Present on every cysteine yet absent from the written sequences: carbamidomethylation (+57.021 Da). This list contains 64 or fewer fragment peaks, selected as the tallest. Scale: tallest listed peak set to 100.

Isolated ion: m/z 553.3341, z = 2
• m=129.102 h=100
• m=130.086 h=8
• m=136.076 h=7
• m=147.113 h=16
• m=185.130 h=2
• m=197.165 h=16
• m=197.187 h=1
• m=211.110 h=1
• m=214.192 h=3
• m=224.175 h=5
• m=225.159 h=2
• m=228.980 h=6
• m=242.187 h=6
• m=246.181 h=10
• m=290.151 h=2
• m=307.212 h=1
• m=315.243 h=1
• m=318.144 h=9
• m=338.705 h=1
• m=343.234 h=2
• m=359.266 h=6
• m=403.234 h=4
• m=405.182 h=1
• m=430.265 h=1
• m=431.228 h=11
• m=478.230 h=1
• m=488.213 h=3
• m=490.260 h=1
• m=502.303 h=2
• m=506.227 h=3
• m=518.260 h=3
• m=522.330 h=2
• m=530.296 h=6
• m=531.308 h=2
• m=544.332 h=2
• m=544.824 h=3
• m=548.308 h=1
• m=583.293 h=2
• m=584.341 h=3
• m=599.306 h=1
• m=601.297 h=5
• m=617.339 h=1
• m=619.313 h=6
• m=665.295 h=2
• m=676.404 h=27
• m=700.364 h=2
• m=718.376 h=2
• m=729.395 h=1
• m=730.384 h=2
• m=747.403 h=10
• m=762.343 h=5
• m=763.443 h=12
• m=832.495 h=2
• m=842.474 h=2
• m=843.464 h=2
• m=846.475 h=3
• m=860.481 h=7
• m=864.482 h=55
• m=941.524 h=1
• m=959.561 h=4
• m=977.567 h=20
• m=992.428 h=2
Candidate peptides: {"KITSPGYIVK": 0.99}
PTMs: none
Elemental formula: C52H88N12O14
Error: -0.6 ppm
Bonds covered: 8 of 9
Observed mass: 1104.654 Da
Peak labels:
• m=129.102 h=100 [y1-H2O+]
• m=130.086 h=8 [y1-NH3+]
• m=136.076 h=7 [immonium Y]
• m=147.113 h=16 [y1+]
• m=185.130 h=2 [?]
• m=197.165 h=16 [?]
• m=197.187 h=1 [?]
• m=211.110 h=1 [?]
• m=214.192 h=3 [a2+]
• m=224.175 h=5 [b2-H2O+]
• m=225.159 h=2 [b2-NH3+]
• m=228.980 h=6 [?]
• m=242.187 h=6 [b2+]
• m=246.181 h=10 [y2+]
• m=290.151 h=2 [?]
• m=307.212 h=1 [?]
• m=315.243 h=1 [a3+]
• m=318.144 h=9 [int(PGY)]
• m=338.705 h=1 [y6++]
• m=343.234 h=2 [b3+]
• m=359.266 h=6 [y3+]
• m=403.234 h=4 [?]
• m=405.182 h=1 [?]
• m=430.265 h=1 [b4+]
• m=431.228 h=11 [int(PGYI)]
• m=478.230 h=1 [?]
• m=488.213 h=3 [?]
• m=490.260 h=1 [?]
• m=502.303 h=2 [?]
• m=506.227 h=3 [?]
• m=518.260 h=3 [?]
• m=522.330 h=2 [y4+]
• m=530.296 h=6 [int(PGYIV)]
• m=531.308 h=2 [?]
• m=544.332 h=2 [p-H2O++]
• m=544.824 h=3 [p-NH3++]
• m=548.308 h=1 [?]
• m=583.293 h=2 [?]
• m=584.341 h=3 [b6+]
• m=599.306 h=1 [?]
• m=601.297 h=5 [?]
• m=617.339 h=1 [?]
• m=619.313 h=6 [?]
• m=665.295 h=2 [?]
• m=676.404 h=27 [y6+]
• m=700.364 h=2 [?]
• m=718.376 h=2 [?]
• m=729.395 h=1 [b7-H2O+]
• m=730.384 h=2 [b7-NH3+]
• m=747.403 h=10 [b7+]
• m=762.343 h=5 [?]
• m=763.443 h=12 [y7+]
• m=832.495 h=2 [a8+]
• m=842.474 h=2 [b8-H2O+]
• m=843.464 h=2 [b8-NH3+]
• m=846.475 h=3 [y8-H2O+]
• m=860.481 h=7 [b8+]
• m=864.482 h=55 [y8+]
• m=941.524 h=1 [?]
• m=959.561 h=4 [b9+]
• m=977.567 h=20 [y9+]
• m=992.428 h=2 [?]

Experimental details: The sample: organism: Metallosphaera javensis; material: whole cells; treatment: none (host monoculture). Protease for the digest: trypsin. The instrument was Orbitrap Exploris 480, and the fragmentation method was HCD.